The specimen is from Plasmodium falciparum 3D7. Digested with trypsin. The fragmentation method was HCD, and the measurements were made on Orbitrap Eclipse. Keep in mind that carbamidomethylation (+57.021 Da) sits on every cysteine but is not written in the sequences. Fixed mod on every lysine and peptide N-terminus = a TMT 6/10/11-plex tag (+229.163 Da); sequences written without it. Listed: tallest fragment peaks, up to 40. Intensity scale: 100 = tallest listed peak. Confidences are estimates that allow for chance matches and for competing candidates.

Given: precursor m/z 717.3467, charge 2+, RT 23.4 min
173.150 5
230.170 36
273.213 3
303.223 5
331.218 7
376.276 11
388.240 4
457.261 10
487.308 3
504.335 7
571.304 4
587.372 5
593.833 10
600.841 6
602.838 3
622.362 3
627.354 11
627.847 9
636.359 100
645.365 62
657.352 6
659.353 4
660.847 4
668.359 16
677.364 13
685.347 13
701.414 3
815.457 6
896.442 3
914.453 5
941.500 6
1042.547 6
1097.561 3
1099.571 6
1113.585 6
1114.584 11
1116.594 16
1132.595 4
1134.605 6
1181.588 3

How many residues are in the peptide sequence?
Number of residues: 8.

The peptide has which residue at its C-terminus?
K (lysine).

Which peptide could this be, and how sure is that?
#1 TGS[+79.9663]NNM[+15.9949]QK, almost certain

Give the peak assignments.
230.170 = intact tag, 303.223 = a1+, 331.218 = b1+, 376.276 = y1+, 388.240 = b2+, 457.261 = b3-H3PO4+, 487.308 = y2-NH3+, 504.335 = y2+, 571.304 = b4-H3PO4+, 587.372 = y3-CH4SO+, 668.359 = p-H3PO4++, 685.347 = b5-H3PO4+, 701.414 = y4-CH4SO+, 815.457 = y5-CH4SO+